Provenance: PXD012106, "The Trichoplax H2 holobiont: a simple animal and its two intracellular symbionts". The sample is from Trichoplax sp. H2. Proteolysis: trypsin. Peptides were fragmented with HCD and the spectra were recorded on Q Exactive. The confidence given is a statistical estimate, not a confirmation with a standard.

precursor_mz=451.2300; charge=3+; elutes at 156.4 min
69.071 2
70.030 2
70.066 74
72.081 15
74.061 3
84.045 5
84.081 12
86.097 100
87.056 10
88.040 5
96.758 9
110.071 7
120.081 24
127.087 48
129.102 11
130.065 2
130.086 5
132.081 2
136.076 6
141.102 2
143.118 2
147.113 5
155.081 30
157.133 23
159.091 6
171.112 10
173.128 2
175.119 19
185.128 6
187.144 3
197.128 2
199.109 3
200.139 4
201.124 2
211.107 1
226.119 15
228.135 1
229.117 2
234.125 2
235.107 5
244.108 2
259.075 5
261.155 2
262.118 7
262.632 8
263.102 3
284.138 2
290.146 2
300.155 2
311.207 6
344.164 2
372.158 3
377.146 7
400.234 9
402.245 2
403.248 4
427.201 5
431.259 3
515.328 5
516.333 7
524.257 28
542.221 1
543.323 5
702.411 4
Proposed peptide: GPAIDFNLPHDR
Confidence: 0.98
Mods: none | Formula: C60H90N18O18 | Theoretical neutral mass: 1350.6680 Da | Error: +0.1 ppm | Share of listed intensity explained: 72% | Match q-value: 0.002 | From protein: GST C-terminal domain-containing protein (TRIADDRAFT_24899, B3RX23) | Residues the ladder does not order: G1-P2, I4-L8
Peak annotations: 70.066 imm P | 86.097 imm L/I | 87.056 imm N | 88.040 imm D | 110.071 imm H | 120.081 imm F | 127.087 a2+ | 155.081 b2+ | 157.133 int(AI-CO) | 175.119 y1+ | 185.128 int(AI) | 200.139 int(NL-CO) | 201.124 int(ID-CO) | 226.119 b3+ | 228.135 int(NL) | 229.117 int(ID) | 234.125 int(FN-CO) | 235.107 int(DF-CO) | 262.118 int(FN) | 262.632 y4++ | 263.102 int(DF) | 290.146 y2+ | 300.155 int(AID) | 377.146 int(DFN) | 427.201 y3+ | 524.257 y4+